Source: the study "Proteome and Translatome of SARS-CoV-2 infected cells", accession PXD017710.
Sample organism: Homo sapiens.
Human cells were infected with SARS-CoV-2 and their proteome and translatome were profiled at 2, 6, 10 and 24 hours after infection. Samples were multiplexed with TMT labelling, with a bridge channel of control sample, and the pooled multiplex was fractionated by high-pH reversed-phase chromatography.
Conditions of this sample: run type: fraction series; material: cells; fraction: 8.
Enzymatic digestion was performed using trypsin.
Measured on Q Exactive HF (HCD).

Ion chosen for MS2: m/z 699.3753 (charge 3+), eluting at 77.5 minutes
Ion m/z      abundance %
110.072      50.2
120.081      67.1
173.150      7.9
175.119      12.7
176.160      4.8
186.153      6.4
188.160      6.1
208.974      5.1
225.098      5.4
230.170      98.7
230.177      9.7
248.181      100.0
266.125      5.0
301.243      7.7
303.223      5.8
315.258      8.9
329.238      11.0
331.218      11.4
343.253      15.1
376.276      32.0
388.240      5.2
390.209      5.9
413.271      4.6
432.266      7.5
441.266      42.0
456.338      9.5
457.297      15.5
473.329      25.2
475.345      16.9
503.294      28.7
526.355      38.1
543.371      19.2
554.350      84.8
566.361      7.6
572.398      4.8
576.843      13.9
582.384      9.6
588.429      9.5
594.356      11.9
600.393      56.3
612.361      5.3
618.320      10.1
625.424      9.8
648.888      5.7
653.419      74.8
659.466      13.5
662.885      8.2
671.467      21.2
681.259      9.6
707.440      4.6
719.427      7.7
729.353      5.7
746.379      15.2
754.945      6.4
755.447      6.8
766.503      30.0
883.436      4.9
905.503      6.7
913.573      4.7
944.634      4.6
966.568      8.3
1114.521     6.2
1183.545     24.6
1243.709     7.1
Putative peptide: [TMT6plex]-PNIVLFS[Dehydrated]GSSHQDLSQR
ID confidence: 80%
Close rivals: [TMT6plex]-PNIVLFSGSS[Dehydrated]HQDLSQR (5%); [TMT6plex]-PNIVLFSGS[Dehydrated]SHQDLSQR (5%)
Same sequence; the site is what is uncertain.
Species: Homo sapiens
Measured neutral mass: 2095.104 Da
Peak labels under the best match:
Imm-H 110.072
Imm-F 120.081
y1 175.119
int(SH) 225.098
tag ion 230.170
int(HQ) 266.125
y3 390.209
a2 413.271
b2 441.266
y4 503.294
a3 526.355
b3 554.350
y5 618.320
a4 625.424
b4 653.419
y6-17 729.353
y6 746.379
b5 766.503
y7 883.436
b6 913.573
y10 1114.521
y11 1183.545